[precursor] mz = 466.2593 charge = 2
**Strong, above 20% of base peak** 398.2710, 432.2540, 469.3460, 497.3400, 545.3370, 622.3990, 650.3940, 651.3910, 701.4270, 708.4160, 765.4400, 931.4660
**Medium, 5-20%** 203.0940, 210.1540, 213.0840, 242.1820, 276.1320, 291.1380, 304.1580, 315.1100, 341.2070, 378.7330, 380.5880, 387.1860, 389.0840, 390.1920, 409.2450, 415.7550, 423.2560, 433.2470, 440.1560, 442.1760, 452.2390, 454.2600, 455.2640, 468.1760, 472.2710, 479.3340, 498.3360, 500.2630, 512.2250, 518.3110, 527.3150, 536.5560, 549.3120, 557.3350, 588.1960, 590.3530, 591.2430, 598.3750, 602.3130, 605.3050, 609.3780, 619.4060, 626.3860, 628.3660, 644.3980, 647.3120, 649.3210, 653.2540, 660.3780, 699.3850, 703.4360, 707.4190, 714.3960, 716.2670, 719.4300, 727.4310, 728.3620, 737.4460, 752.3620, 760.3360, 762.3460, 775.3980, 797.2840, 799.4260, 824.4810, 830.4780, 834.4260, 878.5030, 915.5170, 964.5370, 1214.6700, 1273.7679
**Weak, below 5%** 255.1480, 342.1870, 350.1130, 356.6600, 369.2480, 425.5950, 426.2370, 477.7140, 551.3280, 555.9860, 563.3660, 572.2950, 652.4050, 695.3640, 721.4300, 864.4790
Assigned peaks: 304.16 y2 +VW, 432.25 y3 +K, 545.34 y4 +I, 644.40 y5 +V, 701.43 y6 +G, 830.48 y7 +E, 415.76 y7++, 387.19 b4, 500.26 b5 +I, 628.37 b6 +K, 727.43 b7 +V, 213.08 b2-H2O, 203.09 a2, 472.27 a5, 398.27 int. GVIK
Peptide candidates:
1) TEGVIKVW (almost certain)
Elemental formula: C44H70N10O12; Matched intensity: 24%; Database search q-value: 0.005; Protein match: Serine/threonine-protein kinase SMG1 (SMG1, Q96Q15); Neutral mass: 930.504 Da; Order taken from the database: none

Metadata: Organism: Homo sapiens. The spectra come from peptides that were not subjected to protease digestion. Acquired on Bruker Daltonics timsTOF series.